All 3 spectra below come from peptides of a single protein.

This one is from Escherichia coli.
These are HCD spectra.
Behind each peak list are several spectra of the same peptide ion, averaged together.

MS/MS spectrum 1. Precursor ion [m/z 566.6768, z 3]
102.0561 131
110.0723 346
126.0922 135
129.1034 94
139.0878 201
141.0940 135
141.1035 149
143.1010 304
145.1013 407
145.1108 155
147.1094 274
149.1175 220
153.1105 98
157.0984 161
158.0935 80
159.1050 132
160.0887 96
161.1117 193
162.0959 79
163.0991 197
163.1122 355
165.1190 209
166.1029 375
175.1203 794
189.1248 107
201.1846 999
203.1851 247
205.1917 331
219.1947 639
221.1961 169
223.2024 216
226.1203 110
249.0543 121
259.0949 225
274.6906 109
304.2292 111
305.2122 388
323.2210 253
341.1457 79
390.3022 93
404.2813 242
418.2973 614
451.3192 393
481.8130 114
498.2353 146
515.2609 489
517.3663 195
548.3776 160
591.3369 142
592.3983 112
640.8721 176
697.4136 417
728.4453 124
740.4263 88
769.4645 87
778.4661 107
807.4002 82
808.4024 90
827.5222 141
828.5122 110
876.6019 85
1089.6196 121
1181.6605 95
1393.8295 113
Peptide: [iTRAQ8plex]-LVFSK[iTRAQ8plex]PQDR (confidence 99%)
Explained peaks: [(175.1203, "y(1) +R"), (515.2609, "y(4) +PQD"), (1181.6605, "y(7) +FSK[iTRAQ8plex]"), (591.3369, "y(7)^2+"), (640.8721, "y(8)^2+ +V"), (418.2973, "b(1) +[iTRAQ8plex]-L"), (517.3663, "b(2) +V"), (592.3983, "b(5)^2+ +FSK[iTRAQ8plex]"), (158.0935, "y(1)-NH3"), (498.2353, "y(4)-NH3"), (390.3022, "a(1)"), (341.1457, "internal PQD"), (305.2122, "tag ion")]

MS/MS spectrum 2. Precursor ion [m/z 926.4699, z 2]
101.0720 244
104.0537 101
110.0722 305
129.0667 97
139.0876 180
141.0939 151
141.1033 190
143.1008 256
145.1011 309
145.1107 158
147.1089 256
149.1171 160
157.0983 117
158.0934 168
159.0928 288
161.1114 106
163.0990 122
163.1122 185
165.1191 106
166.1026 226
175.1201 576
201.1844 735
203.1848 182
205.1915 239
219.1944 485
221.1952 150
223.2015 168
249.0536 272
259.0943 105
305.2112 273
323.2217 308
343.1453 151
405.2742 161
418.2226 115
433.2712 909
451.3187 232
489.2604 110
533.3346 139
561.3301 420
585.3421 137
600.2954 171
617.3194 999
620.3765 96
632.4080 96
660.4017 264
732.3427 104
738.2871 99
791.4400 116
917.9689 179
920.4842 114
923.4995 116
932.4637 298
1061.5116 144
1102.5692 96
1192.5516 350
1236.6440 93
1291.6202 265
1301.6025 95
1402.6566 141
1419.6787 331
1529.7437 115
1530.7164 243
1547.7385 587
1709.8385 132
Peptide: [iTRAQ8plex]-QQVMESLDQAGWR (confidence 99%)
Explained peaks: [(175.1201, "y(1) +R"), (418.2226, "y(3) +GW"), (489.2604, "y(4) +A"), (617.3194, "y(5) +Q"), (732.3427, "y(6) +D"), (932.4637, "y(8) +SL"), (1061.5116, "y(9) +E"), (1192.5516, "y(10) +M"), (1291.6202, "y(11) +V"), (1419.6787, "y(12) +Q"), (433.2712, "b(1) +[iTRAQ8plex]-Q"), (561.3301, "b(2) +Q"), (660.4017, "b(3) +V"), (791.4400, "b(4) +M"), (920.4842, "b(5) +E"), (158.0934, "y(1)-NH3"), (600.2954, "y(5)-NH3"), (1402.6566, "y(12)-NH3"), (405.2742, "a(1)"), (533.3346, "a(2)"), (632.4080, "a(3)"), (917.9689, "precursor-NH3^2+"), (129.0667, "internal AG"), (101.0720, "immonium Q"), (104.0537, "immonium M"), (159.0928, "immonium W"), (305.2112, "tag ion")]

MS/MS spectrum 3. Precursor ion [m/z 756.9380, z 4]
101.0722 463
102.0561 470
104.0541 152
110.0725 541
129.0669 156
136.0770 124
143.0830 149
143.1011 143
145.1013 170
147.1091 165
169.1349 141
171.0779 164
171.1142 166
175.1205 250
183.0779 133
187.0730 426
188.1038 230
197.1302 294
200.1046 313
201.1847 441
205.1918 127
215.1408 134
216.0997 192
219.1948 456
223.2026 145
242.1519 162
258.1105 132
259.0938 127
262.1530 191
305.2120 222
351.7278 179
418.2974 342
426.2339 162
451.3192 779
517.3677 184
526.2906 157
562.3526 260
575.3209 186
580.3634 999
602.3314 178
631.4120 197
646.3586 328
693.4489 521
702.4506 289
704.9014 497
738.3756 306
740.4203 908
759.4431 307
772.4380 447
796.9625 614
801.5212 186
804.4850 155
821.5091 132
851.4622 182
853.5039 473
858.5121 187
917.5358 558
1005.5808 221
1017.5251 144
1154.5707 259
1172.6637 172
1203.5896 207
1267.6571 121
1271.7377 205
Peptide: [iTRAQ8plex]-LVNAVQQDVHAILQLGEAQIEK[iTRAQ8plex] (confidence 99%)
Explained peaks: [(451.3192, "y(1) +K[iTRAQ8plex]"), (580.3634, "y(2) +E"), (693.4489, "y(3) +I"), (821.5091, "y(4) +Q"), (418.2974, "b(1) +[iTRAQ8plex]-L"), (517.3677, "b(2) +V"), (631.4120, "b(3) +N"), (702.4506, "b(4) +A"), (801.5212, "b(5) +V"), (1172.6637, "b(8) +QQD"), (1271.7377, "b(9) +V"), (704.9014, "b(10)^2+ +H"), (740.4203, "b(11)^2+ +A"), (796.9625, "b(12)^2+ +I"), (853.5039, "b(13)^2+ +L"), (917.5358, "b(14)^2+ +Q"), (562.3526, "y(2)-H2O"), (804.4850, "y(4)-NH3"), (171.1142, "internal AV"), (187.0730, "internal GE"), (200.1046, "internal AQ"), (242.1519, "internal LQ"), (258.1105, "internal GEA"), (101.0722, "immonium Q"), (102.0561, "immonium E"), (110.0725, "immonium H"), (305.2120, "tag ion")]

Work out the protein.
RNA polymerase-associated protein RapA (rapA, P60240).

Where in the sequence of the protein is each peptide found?
LVFSKPQDR (106-114), LVNAVQQDVHAILQLGEAQIEK (876-897), QQVMESLDQAGWR (944-956).

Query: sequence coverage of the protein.
They account for 44 of the protein's 968 residues (5%).